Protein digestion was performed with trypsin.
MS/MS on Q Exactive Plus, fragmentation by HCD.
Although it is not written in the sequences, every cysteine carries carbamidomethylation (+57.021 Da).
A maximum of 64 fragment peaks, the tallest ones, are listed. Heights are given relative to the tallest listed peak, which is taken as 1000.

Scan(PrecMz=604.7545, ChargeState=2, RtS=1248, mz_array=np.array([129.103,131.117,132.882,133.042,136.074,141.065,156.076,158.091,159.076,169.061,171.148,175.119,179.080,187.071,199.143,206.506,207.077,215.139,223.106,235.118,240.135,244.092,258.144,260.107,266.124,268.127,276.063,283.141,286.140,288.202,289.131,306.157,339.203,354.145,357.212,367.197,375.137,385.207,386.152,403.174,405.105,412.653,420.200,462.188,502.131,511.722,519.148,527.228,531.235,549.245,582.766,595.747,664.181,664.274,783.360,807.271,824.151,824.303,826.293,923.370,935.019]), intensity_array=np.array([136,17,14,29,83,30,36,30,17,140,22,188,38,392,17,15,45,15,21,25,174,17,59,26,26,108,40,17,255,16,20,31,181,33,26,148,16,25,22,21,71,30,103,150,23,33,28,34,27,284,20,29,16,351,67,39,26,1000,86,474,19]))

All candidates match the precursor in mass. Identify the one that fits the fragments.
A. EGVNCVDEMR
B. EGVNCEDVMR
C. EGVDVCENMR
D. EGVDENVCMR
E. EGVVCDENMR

E fits best. b and y ions that find a matching peak: 7 for A, 7 for B, 9 for C, 7 for D and 13 for E.

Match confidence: 99%
Peaks accounted for: y1 = 175.119; y2 = 306.157; y3 = 420.200; y4 = 549.245; y5 = 664.274; y6 = 824.303; y6^2 = 412.653; y7 = 923.370; y7^2 = 462.188; y8^2 = 511.722; b2 = 187.071; b3 = 286.140; b4 = 385.207; y1-NH3 = 158.091; y2-NH3 = 289.131; y3-NH3 = 403.174; y4-H2O = 531.235; y6-NH3 = 807.271; b2-H2O = 169.061; b3-H2O = 268.127; b4-H2O = 367.197; b5-H2O = 527.228; a2 = 159.076; a3 = 258.144; a4 = 357.212; precursor-H2O^2 = 595.747; int VV-CO = 171.148; int VV = 199.143; int EN = 244.092; int VC = 260.107; int CD = 276.063; int CDE = 405.105; int CDEN = 519.148; imm. C(cam) = 133.042